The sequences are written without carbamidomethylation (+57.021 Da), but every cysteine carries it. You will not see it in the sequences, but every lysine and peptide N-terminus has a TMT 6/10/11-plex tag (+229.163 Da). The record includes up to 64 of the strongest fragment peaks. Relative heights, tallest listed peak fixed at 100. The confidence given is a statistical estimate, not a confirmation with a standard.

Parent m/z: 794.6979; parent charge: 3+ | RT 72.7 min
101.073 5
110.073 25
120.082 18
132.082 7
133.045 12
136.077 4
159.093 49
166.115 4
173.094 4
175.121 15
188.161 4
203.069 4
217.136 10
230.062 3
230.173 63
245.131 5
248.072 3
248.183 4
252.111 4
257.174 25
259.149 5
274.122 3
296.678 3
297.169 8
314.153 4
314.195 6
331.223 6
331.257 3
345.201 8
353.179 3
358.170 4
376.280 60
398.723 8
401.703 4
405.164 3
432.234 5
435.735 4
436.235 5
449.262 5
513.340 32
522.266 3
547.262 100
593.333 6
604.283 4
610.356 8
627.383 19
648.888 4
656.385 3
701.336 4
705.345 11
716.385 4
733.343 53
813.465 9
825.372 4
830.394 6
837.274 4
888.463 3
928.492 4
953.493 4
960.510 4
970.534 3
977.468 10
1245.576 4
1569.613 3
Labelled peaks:
376.280 → y1 +K
513.340 → y2 +H
257.174 → y2++
627.383 → y3 +N
314.195 → y3++
813.465 → y4 +W
928.492 → y5 +D
522.266 → y6++ +D
1245.576 → y8 +SD
825.372 → y11++ +PFC
345.201 → b1 +D
432.234 → b2 +S
547.262 → b3 +D
733.343 → b4 +W
830.394 → b5 +P
977.468 → b6 +F
1569.613 → b11
610.356 → y3-NH3
398.723 → y4-NH3++
705.345 → a4
203.069 → internal SD
217.136 → internal PF-CO
230.062 → internal CS-H2O
245.131 → internal PF
248.072 → internal CS
252.111 → internal NH
405.164 → internal PFC
110.073 → imm. H
120.082 → imm. F
133.045 → imm. C(cam)
159.093 → imm. W
230.173 → intact tag
Candidate: DSDWPFCSDDDWNHK, very strong, 99%
Modified residues: only the fixed ones
Calculated mass: 2381.0425 Da
Precursor mass error: +12.3 ppm
Share of listed intensity explained: 80%
Cleavages seen: 13 of 14
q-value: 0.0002
Neutral mass: 2381.072 Da
Order not fixed by the main ion series: S8-D9

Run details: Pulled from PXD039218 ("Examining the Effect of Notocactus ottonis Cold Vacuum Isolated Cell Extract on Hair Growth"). Recorded for this sample: organism: Mus musculus; material: skin; treatment: vehicle (propylene glycol, ethanol, water); time: 1 week; fraction: 4. Proteolysis: trypsin. Acquired on Q Exactive with HCD.